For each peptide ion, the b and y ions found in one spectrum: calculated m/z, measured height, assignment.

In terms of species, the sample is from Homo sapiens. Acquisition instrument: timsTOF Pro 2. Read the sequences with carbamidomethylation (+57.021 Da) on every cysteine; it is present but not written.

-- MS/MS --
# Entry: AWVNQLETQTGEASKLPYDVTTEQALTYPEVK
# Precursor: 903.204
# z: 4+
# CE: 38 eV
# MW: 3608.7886
m/e|RelativeIntensity (%)|Ion
1488.2352|32|b27++
1437.7114|17|b26++
1385.1951|36|y25++
1281.6216|29|b23++
1278.6576|20|y11
1270.6420|27|y23++
1220.1182|31|y22++
1217.1002|48|b22++
1177.6100|58|y10
1116.0526|52|b20++
1070.5265|16|b9
1066.5184|51|b19++
1048.5674|24|y9
942.4680|61|b8
920.5088|58|y8
878.9468|69|b16++
878.9356|58|y15++
849.4716|79|y7
841.4203|30|b7
736.3876|100|y6
712.3777|56|b6
639.8325|73|y11++
635.3399|73|y5
599.2936|38|b5
589.3086|75|y10++
524.7873|61|y9++
472.2766|77|y4
375.2238|45|y3
357.1921|67|b3
258.1237|77|b2
246.1812|52|y2

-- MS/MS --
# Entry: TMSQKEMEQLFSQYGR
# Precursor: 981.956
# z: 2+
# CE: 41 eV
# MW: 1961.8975
m/e|RelativeIntensity (%)|Ion
1127.5480|83|y9
965.4067|85|b8
870.4468|78|y7
757.3628|49|y6
705.3236|18|b6
610.2944|35|y5
576.2810|100|b5
448.1860|66|b4
395.2037|55|y3

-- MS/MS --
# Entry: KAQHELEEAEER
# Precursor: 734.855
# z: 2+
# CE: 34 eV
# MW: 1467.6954
m/e|RelativeIntensity (%)|Ion
1165.5483|51|b10
1141.5120|100|y9
1004.4531|59|y8
875.4105|58|y7
762.3264|81|y6
707.3835|75|b6
504.2412|56|y4
433.2041|17|y3